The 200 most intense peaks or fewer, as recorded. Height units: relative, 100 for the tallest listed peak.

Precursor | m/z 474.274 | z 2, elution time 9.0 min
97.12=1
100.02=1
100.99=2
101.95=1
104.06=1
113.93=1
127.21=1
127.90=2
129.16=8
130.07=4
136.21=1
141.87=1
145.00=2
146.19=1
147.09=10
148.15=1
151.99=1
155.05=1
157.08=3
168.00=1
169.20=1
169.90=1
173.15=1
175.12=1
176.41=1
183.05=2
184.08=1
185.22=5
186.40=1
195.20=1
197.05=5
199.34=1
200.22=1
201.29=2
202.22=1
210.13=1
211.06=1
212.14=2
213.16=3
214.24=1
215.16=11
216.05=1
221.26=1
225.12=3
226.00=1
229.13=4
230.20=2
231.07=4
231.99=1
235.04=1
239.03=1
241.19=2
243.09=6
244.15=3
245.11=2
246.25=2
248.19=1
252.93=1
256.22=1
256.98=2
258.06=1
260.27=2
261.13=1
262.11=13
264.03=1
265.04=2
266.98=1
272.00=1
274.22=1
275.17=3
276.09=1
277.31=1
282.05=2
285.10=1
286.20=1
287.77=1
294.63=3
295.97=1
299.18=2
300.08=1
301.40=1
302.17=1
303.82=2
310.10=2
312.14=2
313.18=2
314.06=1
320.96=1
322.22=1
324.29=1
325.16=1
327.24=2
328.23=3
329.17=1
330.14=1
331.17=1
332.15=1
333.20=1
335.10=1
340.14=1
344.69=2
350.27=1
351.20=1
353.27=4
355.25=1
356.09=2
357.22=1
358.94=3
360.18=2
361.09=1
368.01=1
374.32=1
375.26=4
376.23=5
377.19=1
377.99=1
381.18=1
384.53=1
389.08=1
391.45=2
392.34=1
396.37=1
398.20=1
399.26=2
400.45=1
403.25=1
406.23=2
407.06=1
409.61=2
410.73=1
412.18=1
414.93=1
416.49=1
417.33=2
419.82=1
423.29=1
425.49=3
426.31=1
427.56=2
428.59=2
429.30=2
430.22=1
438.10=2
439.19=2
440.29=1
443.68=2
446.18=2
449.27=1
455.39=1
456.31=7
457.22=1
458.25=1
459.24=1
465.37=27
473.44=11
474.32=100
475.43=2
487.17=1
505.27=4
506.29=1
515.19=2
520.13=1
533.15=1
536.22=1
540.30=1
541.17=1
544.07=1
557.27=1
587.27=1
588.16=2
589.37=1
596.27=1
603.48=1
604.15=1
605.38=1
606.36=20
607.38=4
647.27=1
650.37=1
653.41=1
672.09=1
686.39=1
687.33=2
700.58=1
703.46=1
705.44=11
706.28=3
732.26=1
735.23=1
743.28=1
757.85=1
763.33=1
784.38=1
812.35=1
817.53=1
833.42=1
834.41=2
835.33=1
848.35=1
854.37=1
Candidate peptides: {"ELVTETKK": "99%"}
PTMs: none | Calculated mass: 946.5335 Da | Matched intensity: 25% | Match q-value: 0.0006 | Protein match: Uncharacterized protein (Ccel_0402, B8I5X0) | Residues: 247-254 | Order not fixed by the main ion series: E1-L2
Explained peaks: precursor-H2O++ (465.37); y5+ (606.36); a2+ (215.16); y6+ (705.44); y1+ (147.09); y1-H2O+ (129.16); b2+ (243.09); y3+ (376.23); y5+ isotope (607.38); y6++ (353.27); y4+ (505.27); b2-H2O+ (225.12); y6+ isotope (706.28); y2+ (275.17); y4+ isotope (506.29); y3+ isotope (377.19)

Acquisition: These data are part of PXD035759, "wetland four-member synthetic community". Sample details: organism: Ruminiclostridium cellulolyticum + Desulfovibrio vulgaris + Methanospirillum hungatei + Methanosaeta concilii; strain: H10 + Hildenborough + JF-1 + GP6; material: cells (quad-culture cell pellet); medium: modified VM medium with 10 g/L cellulose. Digestion protease: trypsin. Note that the data were acquired on LTQ Orbitrap Elite with HCD fragmentation. Low-resolution MS/MS; allow 0.5 m/z on fragment masses.